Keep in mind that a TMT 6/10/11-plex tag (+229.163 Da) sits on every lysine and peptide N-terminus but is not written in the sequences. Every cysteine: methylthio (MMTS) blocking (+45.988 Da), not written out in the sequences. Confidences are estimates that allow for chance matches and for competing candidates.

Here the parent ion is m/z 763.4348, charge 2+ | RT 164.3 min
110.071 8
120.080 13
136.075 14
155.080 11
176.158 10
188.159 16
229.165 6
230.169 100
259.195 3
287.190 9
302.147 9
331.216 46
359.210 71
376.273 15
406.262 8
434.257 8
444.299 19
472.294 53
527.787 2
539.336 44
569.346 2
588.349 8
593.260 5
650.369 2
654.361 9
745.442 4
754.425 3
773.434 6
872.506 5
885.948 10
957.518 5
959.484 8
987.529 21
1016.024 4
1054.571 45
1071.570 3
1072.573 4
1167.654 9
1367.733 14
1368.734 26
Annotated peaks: 376.273 y1, 539.336 y2, 654.361 y3, 957.518 y6, 1054.571 y7, 527.787 y7++, 1167.654 y8, 359.210 b1, 472.294 b2, 569.346 b3, 773.434 b5, 872.506 b6, 987.529 b7, 331.216 a1, 444.299 a2, 745.442 a5, 754.425 parent-H2O++, 155.080 int. PG, 302.147 int. PGF, 120.080 imm. F, 136.075 imm. Y, 230.169 tag ion
Leading candidate: ELPGFVDYK
Chance of being right: 99%
Next best: nothing close
Mods: only the fixed ones | Formula: C67[13C]8H114N12[15N]2O19 | Share of listed intensity explained: 77% | Backbone bonds with an ion: 7 of 8 | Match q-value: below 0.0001 | Stretches of unproven order: G4-F5

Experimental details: The study covers Mus musculus and Rattus norvegicus. The proteins were cleaved with trypsin. Note that the instrument was Q Exactive HF.